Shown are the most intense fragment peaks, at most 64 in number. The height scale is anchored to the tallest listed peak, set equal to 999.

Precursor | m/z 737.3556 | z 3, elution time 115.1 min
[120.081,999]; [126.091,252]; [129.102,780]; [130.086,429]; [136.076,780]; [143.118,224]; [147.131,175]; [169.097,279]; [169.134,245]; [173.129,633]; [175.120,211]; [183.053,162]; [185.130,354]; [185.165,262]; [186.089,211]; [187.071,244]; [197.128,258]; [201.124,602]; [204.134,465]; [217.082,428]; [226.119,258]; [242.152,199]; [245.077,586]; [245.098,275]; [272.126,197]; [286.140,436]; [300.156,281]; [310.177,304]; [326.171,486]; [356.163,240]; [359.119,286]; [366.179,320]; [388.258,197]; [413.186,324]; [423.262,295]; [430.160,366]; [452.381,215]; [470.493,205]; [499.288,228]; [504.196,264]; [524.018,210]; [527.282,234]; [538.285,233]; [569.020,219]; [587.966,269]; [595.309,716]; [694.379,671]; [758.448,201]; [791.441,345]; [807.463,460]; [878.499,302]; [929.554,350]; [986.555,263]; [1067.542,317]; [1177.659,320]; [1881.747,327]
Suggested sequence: DENAPMM(+15.99)QVADLAIVGDLYK with an M+1 precursor [50%] or DENAPM(+15.99)MQVADLAIVGDLYK with an M+1 precursor [45%]
Fragment annotation, assuming the first: [(310.177, "y2"), (423.262, "y3"), (538.285, "y4"), (595.309, "y5"), (694.379, "y6"), (807.463, "y7"), (878.499, "y8"), (1177.659, "y11"), (245.077, "b2"), (359.119, "b3"), (430.160, "b4"), (129.102, "y1-H2O"), (130.086, "y1-NH3"), (217.082, "a2"), (272.126, "int. VGD"), (286.140, "int. VAD"), (300.156, "int. ADL"), (504.196, "int. PMM(+15.99)Q"), (136.076, "immonium Y")]

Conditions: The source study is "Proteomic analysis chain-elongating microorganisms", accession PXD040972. Experimental condition: organism: Clostridium kluyveri-dominated enrichment culture; material: cell pellet; medium: mineral medium. Proteins were subjected to digestion with trypsin. MS instrument: Q Exactive | fragmentation: HCD.